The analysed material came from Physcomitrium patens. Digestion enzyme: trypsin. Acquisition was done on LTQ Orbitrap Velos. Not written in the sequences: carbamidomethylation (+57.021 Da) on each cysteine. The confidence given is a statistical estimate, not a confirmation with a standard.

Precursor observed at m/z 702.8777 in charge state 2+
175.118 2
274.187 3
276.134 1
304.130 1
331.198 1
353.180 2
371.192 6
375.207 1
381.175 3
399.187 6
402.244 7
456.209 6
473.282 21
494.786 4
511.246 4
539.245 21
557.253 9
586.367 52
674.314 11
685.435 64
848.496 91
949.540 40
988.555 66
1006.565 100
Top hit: (-17.03)-QSSLGTYVLAQVR
Certainty: 0.99
Cleavages seen: 9 of 12
Protein: Probable glutamyl endopeptidase, chloroplastic (LOC112276044, A0A2K1IJI3)
Position in protein: 458-470
Stretches of unproven order: Q1-L4
Fragment matches: {"y(1)": 175.118, "y(2)": 274.187, "y(3)": 402.244, "y(4)": 473.282, "y(5)": 586.367, "y(6)": 685.435, "y(7)": 848.496, "y(8)": 949.540, "y(9)": 1006.565, "b(4)": 399.187, "b(5)": 456.209, "b(6)": 557.253, "y(9)-H2O": 988.555, "y(9)-H2O++": 494.786, "b(4)-H2O": 381.175, "b(6)-H2O": 539.245, "a(4)": 371.192}